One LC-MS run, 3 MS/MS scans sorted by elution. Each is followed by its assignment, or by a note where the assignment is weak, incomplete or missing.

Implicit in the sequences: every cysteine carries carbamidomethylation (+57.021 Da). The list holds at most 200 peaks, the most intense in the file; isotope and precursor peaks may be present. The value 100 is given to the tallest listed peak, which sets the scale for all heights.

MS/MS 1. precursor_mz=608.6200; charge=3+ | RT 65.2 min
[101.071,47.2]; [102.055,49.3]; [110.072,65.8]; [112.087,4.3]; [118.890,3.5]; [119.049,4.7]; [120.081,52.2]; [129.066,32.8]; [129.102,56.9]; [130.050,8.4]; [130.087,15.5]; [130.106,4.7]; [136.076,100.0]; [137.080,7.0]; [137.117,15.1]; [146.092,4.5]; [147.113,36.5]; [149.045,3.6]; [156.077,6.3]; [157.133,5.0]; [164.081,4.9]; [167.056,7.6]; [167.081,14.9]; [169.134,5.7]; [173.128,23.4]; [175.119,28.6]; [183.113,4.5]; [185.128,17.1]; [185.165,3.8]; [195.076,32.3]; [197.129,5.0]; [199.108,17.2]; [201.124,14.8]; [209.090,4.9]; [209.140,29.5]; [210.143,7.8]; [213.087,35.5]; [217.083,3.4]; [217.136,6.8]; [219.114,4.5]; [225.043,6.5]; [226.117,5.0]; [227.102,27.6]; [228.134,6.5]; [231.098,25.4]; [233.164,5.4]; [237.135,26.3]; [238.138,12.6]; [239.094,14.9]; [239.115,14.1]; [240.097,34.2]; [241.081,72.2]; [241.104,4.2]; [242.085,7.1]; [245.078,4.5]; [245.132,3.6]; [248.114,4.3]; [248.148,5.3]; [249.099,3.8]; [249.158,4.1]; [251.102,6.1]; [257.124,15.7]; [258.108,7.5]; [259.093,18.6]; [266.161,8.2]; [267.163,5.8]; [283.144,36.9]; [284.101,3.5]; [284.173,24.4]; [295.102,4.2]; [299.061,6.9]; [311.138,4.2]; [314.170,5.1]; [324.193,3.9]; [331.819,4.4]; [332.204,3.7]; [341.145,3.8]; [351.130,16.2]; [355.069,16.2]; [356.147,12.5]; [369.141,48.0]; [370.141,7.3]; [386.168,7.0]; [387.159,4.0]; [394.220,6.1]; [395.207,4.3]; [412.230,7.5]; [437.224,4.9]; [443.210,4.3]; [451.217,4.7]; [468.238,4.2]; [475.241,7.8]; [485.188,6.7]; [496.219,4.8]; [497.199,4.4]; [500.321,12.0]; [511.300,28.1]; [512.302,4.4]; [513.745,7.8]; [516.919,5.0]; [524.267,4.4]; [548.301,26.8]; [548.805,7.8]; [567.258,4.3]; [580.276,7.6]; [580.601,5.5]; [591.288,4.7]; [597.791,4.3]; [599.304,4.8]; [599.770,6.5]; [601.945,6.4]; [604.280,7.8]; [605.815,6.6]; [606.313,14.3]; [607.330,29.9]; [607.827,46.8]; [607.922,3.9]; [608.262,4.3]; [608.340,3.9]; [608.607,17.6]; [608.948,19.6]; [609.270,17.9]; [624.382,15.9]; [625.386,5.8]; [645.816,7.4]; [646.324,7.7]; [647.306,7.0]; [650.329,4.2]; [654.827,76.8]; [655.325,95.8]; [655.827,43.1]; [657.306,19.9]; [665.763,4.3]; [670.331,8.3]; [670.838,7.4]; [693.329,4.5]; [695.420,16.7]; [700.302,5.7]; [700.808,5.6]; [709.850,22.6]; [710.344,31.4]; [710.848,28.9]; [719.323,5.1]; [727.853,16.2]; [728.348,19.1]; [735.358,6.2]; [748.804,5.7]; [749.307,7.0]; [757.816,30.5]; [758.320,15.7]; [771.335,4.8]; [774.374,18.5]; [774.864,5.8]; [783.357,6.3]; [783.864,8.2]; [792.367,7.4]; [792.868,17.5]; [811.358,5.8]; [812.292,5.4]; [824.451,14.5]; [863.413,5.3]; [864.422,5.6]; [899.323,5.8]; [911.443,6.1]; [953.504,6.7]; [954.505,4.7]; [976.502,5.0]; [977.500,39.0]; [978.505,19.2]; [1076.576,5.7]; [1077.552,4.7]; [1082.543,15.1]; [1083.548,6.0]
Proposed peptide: EEQQPEEEEALVQHK at M+1 (confidence 90%)
What each peak is:
* 101.071 = immonium Q
* 102.055 = a1
* 110.072 = immonium H
* 129.102 = y1-H2O
* 130.087 = y1-NH3
* 130.106 = y1-H2O M+1
* 147.113 = y1
* 231.098 = a2
* 241.081 = b2-H2O
* 242.085 = b2-H2O M+1
* 259.093 = b2
* 266.161 = y2-H2O
* 284.173 = y2
* 314.170 = int. EAL
* 356.147 = int. PEE
* 369.141 = b3-H2O
* 370.141 = b3-H2O M+1
* 386.168 = int. EQQ
* 394.220 = y3-H2O
* 395.207 = y3-NH3
* 412.230 = y3
* 485.188 = int. PEEE
* 497.199 = b4-H2O
* 511.300 = y4
* 512.302 = y4 M+1
* 597.791 = y10-NH3^2+
* 624.382 = y5
* 625.386 = y5 M+1
* 645.816 = y11-H2O^2+
* 654.827 = y11^2+
* 655.325 = y11^2+ M+1
* 655.827 = y11^2+ M+2
* 695.420 = y6
* 709.850 = y12-H2O^2+
* 710.344 = y12-NH3^2+
* 710.848 = y12-NH3^2+ M+1
* 774.374 = y13-NH3^2+
* 953.504 = y8
* 954.505 = y8 M+1
* 1082.543 = y9
* 1083.548 = y9 M+1

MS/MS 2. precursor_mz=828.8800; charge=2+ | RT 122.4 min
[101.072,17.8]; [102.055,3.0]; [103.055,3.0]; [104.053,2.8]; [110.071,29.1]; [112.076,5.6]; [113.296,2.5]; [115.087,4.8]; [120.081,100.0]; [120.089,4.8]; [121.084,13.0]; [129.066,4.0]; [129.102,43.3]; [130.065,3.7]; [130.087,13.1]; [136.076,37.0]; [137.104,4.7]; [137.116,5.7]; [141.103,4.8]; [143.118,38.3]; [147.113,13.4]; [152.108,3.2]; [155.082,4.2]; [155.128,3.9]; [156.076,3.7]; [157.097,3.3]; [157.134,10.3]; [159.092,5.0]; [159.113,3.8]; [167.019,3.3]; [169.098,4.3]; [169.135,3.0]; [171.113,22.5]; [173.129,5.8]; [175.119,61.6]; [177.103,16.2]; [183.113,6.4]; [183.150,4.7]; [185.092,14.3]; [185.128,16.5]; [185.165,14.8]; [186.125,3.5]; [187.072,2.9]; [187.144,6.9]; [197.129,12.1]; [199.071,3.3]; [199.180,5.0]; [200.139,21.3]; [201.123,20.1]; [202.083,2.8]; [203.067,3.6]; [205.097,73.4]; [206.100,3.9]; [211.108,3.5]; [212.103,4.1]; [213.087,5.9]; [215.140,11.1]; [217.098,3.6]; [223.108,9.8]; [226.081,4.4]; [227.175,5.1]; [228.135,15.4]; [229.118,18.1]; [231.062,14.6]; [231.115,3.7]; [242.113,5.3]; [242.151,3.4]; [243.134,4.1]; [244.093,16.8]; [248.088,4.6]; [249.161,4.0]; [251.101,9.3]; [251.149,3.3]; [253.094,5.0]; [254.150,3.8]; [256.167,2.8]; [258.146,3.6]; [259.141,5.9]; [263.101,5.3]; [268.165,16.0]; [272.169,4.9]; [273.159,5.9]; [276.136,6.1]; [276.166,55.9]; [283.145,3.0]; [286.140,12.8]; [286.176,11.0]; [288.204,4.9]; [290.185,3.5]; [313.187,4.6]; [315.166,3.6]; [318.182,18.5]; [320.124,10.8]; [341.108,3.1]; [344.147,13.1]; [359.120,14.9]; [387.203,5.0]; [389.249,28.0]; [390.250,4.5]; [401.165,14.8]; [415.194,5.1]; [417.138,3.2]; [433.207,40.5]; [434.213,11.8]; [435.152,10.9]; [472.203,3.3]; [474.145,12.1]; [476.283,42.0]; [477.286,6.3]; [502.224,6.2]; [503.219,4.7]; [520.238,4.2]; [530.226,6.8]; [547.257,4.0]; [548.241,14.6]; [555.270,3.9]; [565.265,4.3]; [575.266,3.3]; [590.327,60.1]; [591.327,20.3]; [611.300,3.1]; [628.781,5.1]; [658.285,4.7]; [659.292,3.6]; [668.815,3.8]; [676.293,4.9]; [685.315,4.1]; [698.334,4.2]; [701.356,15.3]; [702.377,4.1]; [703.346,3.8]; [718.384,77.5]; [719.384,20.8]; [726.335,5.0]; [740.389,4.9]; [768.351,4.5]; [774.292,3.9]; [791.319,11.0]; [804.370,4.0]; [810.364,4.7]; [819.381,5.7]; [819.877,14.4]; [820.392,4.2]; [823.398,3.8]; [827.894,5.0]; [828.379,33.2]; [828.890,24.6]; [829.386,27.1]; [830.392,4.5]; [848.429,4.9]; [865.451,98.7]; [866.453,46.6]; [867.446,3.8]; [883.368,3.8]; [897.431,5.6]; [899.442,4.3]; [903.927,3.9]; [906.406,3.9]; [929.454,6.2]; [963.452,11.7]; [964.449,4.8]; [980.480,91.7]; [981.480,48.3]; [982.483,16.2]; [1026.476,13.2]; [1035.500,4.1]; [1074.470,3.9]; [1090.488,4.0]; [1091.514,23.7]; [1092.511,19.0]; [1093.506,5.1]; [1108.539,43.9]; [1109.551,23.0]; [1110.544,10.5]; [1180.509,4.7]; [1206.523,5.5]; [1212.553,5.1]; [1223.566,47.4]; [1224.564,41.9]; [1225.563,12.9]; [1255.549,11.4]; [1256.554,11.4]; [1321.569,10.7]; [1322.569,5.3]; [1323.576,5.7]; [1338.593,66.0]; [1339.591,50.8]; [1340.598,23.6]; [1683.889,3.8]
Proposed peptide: FGIDDQDFQNSLTR at M+1 (confidence 90%)
What each peak is:
* 101.072 = immonium Q
* 120.081 = immonium F
* 121.084 = immonium F M+1
* 143.118 = int. GI-CO
* 171.113 = int. GI
* 173.129 = int. SL-CO
* 175.119 = y1
* 177.103 = a2
* 183.113 = int. SL-H2O
* 187.144 = int. LT-CO
* 197.129 = int. LT-H2O
* 201.123 = int. SL
* 202.083 = int. NS
* 203.067 = int. DD-CO
* 205.097 = b2
* 206.100 = b2 M+1
* 215.140 = int. LT
* 229.118 = int. ID
* 231.062 = int. DD
* 244.093 = int. DQ
* 259.141 = y2-NH3
* 263.101 = int. DF
* 276.136 = int. FQ
* 276.166 = y2
* 286.140 = int. GID
* 290.185 = a3
* 315.166 = int. NSL
* 318.182 = b3
* 344.147 = int. IDD
* 359.120 = int. DDQ
* 389.249 = y3
* 390.250 = y3 M+1
* 401.165 = int. GIDD
* 415.194 = b4-H2O
* 433.207 = b4
* 434.213 = b4 M+1
* 472.203 = int. IDDQ
* 474.145 = int. DDQD
* 476.283 = y4
* 477.286 = y4 M+1
* 520.238 = a5
* 530.226 = b5-H2O
* 548.241 = b5
* 590.327 = y5
* 591.327 = y5 M+1
* 658.285 = b6-H2O
* 659.292 = b6-H2O M+1
* 676.293 = b6
* 701.356 = y6-NH3
* 718.384 = y6
* 719.384 = y6 M+1
* 726.335 = y12^2+
* 774.292 = b7-NH3
* 791.319 = b7
* 819.381 = precursor-H2O^2+
* 819.877 = precursor-NH3^2+
* 848.429 = y7-NH3
* 865.451 = y7
* 866.453 = y7 M+1
* 963.452 = y8-NH3
* 964.449 = y8-NH3 M+1
* 980.480 = y8
* 981.480 = y8 M+1
* 982.483 = y8 M+2
* 1091.514 = y9-NH3
* 1092.511 = y9-NH3 M+1
* 1093.506 = y9-NH3 M+2
* 1108.539 = y9
* 1109.551 = y9 M+1
* 1223.566 = y10
* 1224.564 = y10 M+1
* 1225.563 = y10 M+2
* 1321.569 = y11-NH3
* 1322.569 = y11-NH3 M+1
* 1323.576 = y11-NH3 M+2
* 1338.593 = y11
* 1339.591 = y11 M+1
* 1340.598 = y11 M+2

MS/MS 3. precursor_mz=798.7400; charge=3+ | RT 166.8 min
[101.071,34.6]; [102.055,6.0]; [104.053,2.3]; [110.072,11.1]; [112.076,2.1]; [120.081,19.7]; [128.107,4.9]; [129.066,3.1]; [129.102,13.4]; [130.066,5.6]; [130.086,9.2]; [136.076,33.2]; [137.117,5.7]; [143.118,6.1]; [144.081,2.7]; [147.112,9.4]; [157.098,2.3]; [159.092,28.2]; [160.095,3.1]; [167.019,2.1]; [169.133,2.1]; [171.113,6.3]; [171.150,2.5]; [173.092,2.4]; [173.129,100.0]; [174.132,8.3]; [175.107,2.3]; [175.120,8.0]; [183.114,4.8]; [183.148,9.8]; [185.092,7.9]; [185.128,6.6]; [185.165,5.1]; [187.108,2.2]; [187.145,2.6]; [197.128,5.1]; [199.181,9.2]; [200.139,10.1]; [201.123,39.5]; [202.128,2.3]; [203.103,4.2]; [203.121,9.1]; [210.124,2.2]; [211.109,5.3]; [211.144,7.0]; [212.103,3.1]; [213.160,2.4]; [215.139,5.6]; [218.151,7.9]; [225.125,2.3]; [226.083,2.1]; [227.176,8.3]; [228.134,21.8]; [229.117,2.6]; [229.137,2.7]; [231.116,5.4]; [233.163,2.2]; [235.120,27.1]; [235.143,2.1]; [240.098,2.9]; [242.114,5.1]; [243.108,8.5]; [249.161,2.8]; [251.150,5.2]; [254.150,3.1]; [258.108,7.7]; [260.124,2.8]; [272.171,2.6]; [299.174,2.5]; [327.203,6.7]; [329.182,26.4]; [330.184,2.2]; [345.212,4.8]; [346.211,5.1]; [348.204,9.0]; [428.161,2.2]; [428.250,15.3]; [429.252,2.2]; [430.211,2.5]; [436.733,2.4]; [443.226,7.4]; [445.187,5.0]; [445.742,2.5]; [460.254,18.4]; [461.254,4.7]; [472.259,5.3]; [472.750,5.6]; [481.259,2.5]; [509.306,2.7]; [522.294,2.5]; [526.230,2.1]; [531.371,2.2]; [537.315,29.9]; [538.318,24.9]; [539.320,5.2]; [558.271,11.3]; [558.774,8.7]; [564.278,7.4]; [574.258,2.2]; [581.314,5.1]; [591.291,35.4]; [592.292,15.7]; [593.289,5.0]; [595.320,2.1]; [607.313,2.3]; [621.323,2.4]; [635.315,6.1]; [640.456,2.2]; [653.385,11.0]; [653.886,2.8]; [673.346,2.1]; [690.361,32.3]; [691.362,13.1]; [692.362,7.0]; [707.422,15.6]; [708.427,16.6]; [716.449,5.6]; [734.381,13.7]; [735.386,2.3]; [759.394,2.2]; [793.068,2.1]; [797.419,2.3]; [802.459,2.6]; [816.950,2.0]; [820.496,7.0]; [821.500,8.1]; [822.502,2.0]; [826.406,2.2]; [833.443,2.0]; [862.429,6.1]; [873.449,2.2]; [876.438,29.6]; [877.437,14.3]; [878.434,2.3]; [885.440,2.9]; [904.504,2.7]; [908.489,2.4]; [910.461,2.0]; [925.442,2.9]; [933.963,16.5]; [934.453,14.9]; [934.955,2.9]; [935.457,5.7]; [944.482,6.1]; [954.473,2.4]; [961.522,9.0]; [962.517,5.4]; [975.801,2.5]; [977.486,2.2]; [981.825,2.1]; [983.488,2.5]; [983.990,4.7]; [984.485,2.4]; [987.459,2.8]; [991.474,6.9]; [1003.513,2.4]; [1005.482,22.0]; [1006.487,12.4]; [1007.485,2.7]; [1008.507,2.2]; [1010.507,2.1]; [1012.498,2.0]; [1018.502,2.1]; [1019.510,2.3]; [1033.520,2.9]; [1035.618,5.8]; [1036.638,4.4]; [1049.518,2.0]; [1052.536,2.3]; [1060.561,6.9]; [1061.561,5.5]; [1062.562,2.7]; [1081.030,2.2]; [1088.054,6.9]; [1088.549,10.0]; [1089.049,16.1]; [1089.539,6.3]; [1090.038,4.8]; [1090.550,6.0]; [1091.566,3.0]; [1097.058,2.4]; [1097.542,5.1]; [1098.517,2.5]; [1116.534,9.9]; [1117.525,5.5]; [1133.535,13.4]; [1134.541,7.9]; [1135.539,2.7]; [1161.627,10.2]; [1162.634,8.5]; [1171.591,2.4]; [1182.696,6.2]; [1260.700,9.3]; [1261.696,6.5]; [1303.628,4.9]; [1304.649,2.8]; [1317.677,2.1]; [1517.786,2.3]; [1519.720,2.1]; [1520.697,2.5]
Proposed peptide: TVQVVPHITDAVQ(+0.98)EWVMNQAK (confidence 65%); alternatively TVQVVPHITDAVQEWVMNQAK at M+1 (confidence 35%)
What each peak is under the best match:
* 101.071 = immonium Q
* 102.055 = immonium E
* 104.053 = immonium M
* 110.072 = immonium H
* 129.102 = y1-H2O
* 130.086 = y1-NH3
* 143.118 = int. AV-CO
* 147.112 = y1
* 159.092 = immonium W
* 160.095 = immonium W M+1
* 169.133 = int. VP-CO
* 171.113 = int. AV
* 173.129 = a2
* 174.132 = a2 M+1
* 183.114 = b2-H2O
* 187.145 = int. IT-CO
* 197.128 = int. VP
* 200.139 = y2-H2O
* 201.123 = b2
* 202.128 = b2 M+1
* 203.121 = int. VM-CO
* 215.139 = int. IT
* 218.151 = y2
* 228.134 = int. VQ
* 229.117 = int. VQ(+0.98)
* 229.137 = int. VQ M+1
* 231.116 = int. VM
* 235.120 = int. PH
* 243.108 = int. NQ
* 251.150 = int. HI
* 327.203 = int. VQV
* 329.182 = b3
* 330.184 = b3 M+1
* 346.211 = y3
* 348.204 = int. PHI
* 428.250 = b4
* 429.252 = b4 M+1
* 430.211 = y7-NH3^2+
* 443.226 = y4-NH3
* 445.187 = int. MNQA
* 460.254 = y4
* 461.254 = y4 M+1
* 509.306 = b5-H2O
* 564.278 = int. PHITD
* 574.258 = y5-NH3
* 581.314 = b11^2+
* 591.291 = y5
* 592.292 = y5 M+1
* 635.315 = int. PHITDA
* 673.346 = y6-NH3
* 690.361 = y6
* 691.362 = y6 M+1
* 692.362 = y6 M+2
* 793.068 = precursor-NH3^3+
* 876.438 = y7
* 877.437 = y7 M+1
* 878.434 = y7 M+2
* 925.442 = y16-H2O^2+
* 934.453 = y16^2+
* 934.955 = y16^2+ M+1
* 935.457 = y16^2+ M+2
* 983.990 = y17^2+
* 984.485 = y17^2+ M+1
* 987.459 = y8-H2O
* 1005.482 = y8
* 1006.487 = y8 M+1
* 1007.485 = y8 M+2
* 1033.520 = y18^2+
* 1089.049 = b19^2+
* 1097.542 = y19^2+
* 1116.534 = y9-H2O
* 1161.627 = b11
* 1162.634 = b11 M+1
* 1260.700 = b12
* 1261.696 = b12 M+1
* 1304.649 = y11
* 1520.697 = y13

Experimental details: This one is from Homo sapiens. Recorded for this sample: material: prostate tissue, formalin-fixed paraffin-embedded; method: Super-SILAC spike-in standard, SAX fractionation, Q Exactive; extract: whole cell protein extract, FASP digest. Cleavage enzyme: trypsin. Fragmentation was done with HCD.